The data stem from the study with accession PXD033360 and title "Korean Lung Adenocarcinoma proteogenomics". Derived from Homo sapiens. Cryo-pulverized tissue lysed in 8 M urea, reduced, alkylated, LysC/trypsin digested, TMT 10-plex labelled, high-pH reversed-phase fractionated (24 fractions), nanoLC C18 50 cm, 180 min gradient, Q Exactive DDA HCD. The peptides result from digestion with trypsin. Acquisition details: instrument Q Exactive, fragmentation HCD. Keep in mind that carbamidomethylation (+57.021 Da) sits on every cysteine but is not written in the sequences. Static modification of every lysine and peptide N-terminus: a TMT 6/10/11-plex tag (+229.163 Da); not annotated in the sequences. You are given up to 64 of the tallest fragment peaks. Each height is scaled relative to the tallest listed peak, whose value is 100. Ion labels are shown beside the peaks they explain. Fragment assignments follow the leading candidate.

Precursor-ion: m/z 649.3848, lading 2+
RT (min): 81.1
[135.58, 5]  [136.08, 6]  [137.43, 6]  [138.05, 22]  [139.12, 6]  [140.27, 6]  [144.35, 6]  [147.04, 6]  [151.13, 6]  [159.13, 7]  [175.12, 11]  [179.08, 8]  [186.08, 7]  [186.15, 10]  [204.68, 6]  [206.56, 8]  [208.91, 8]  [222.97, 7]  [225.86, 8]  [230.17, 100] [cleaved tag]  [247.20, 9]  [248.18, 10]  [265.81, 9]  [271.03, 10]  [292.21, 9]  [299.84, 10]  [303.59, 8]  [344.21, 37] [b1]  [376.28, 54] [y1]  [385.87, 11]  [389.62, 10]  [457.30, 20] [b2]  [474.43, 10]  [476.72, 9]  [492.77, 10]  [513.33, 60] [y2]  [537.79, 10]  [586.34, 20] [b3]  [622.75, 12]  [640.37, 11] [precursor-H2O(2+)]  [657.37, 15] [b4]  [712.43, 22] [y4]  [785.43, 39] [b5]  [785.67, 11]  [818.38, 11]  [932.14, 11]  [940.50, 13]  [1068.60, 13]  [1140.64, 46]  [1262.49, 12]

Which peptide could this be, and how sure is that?
NLEAQHK - 99%

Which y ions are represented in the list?
y1, y2 and y4.

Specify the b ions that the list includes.
b1, b2, b3, b4 and b5.

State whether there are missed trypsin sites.
No.